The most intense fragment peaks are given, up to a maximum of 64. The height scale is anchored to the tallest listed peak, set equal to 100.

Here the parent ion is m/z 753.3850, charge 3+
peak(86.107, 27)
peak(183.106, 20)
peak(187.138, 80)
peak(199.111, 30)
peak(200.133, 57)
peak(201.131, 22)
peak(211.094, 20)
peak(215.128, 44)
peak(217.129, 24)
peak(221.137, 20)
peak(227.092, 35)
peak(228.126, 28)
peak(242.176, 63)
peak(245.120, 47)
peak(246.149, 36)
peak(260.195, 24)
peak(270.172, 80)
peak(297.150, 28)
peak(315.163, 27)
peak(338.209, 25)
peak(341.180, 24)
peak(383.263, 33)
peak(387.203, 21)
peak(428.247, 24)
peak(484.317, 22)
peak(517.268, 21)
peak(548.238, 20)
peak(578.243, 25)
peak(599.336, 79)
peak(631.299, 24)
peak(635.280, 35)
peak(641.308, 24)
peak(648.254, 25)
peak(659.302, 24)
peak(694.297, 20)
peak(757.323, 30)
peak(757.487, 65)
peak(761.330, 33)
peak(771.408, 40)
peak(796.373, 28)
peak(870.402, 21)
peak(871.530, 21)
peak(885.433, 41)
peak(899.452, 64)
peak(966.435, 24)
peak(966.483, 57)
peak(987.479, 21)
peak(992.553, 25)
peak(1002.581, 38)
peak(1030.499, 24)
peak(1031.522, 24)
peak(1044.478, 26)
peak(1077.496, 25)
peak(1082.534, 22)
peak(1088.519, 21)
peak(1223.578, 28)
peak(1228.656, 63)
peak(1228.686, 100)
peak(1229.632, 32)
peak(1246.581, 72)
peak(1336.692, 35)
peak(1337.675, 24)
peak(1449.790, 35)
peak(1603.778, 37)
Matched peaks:
260.195: y2
757.487: y7
871.530: y8
1002.581: y9
1228.656: y11
270.172: b2
383.263: b3
484.317: b4
599.336: b5
899.452: b7
1030.499: b8
Best hit: (+57.02)-VLITDWNMPEMNGLDLVIK
Match confidence: 0.70
Runners-up: none close
Precursor neutral mass: 2257.133 Da

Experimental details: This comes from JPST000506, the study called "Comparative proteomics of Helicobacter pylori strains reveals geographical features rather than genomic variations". Conditions of this sample: organism: Helicobacter pylori. Digestion was done with trypsin.